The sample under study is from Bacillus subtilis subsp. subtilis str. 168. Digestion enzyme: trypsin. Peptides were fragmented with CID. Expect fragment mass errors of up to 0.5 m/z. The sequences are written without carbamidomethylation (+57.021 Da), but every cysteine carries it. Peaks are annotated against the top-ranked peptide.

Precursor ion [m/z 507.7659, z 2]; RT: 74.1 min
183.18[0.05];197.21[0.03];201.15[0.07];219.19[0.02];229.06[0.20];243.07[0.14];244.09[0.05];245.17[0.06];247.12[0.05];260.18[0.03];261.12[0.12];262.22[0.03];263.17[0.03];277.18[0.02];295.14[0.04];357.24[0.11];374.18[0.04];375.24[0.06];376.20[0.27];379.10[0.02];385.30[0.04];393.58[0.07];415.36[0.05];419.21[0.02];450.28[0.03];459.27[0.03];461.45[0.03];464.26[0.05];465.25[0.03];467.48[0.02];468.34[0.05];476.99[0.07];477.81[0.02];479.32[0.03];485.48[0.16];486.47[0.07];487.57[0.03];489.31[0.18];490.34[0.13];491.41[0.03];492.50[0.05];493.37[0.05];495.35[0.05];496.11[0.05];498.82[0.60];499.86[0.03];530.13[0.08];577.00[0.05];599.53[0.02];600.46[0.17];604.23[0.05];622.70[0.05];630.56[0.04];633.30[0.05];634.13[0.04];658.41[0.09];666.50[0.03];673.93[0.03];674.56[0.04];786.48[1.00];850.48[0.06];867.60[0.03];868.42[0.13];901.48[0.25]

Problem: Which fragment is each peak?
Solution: 260.18 y2 +IK, 357.24 y3 +P, 485.48 y4 +Q, 600.46 y5 +D, 786.48 y6 +W, 901.48 y7 +D, 229.06 b2 +ID, 415.36 b3 +W, 530.13 b4 +D, 658.41 b5 +Q, 868.42 b7 +PI, 468.34 y4-NH3, 850.48 b7-H2O, 201.15 a2, 243.07 y4^2+ or y2-NH3, 498.82 prec-H2O^2+, 486.47 y4 M+1

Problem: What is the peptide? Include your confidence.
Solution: IDWDQPIK
P(correct): 99%
Not ruled out: none close

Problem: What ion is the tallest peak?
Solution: Ion: y6. m/z: 786.48. Corresponds to the last 6 residues (WDQPIK), charge 1+.